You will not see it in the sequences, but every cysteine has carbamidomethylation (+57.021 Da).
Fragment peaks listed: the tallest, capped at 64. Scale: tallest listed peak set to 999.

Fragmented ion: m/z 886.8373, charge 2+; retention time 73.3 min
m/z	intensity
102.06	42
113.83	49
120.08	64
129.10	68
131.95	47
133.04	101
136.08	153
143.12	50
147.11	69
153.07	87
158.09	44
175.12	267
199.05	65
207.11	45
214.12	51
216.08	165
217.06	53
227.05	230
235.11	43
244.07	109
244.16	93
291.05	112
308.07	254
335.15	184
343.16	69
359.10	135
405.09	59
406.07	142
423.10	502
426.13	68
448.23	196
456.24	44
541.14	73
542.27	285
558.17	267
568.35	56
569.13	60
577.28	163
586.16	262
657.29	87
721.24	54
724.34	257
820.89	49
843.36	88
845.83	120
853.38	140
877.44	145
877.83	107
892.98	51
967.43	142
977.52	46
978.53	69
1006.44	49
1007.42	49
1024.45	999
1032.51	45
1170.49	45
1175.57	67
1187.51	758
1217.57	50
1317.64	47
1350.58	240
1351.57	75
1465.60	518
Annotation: y1 = 175.12 | y2 = 335.15 | y3 = 448.23 | y4 = 577.28 | y5 = 724.34 | y6 = 853.38 | y7 = 967.43 | y8 = 1024.45 | y9 = 1187.51 | y10 = 1350.58 | y11 = 1465.60 | b2 = 308.07 | b3 = 423.10 | b4 = 586.16 | y1-17 = 158.09 | y8-18 = 1006.44 | y8-17 = 1007.42 | y9-17 = 1170.49 | b2-64 = 244.07 | b3-64 = 359.10 | b3-18 = 405.09 | a1 = 133.04 | a4 = 558.17 | precursor-18^2 = 877.83 | M(+15.99)DY internal = 426.13 | imm. E = 102.06 | imm. F = 120.08 | imm. Y = 136.08
Peptide: CM(+15.99)DYYGNEFELCR
Confidence: 0.99
PTMs: oxidation on M2 | Molecular formula: C74H105N19O26S3 | Precursor mass error: -2.2 ppm | Explained intensity: 68% | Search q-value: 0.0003 | Precursor neutral mass: 1771.660 Da

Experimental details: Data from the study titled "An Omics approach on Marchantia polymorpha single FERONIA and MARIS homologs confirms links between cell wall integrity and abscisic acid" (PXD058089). The origin of the sample is Marchantia polymorpha. Sample details: run type: fraction series; material: thallus with rhizoids; pooled conditions: Tak-1, Tak-2, Mpfer-1, Mpmri-1; extract: strong cation exchange fractionation; fraction: SCX fraction 6. The protease here was trypsin. These are HCD spectra acquired on Q Exactive Plus.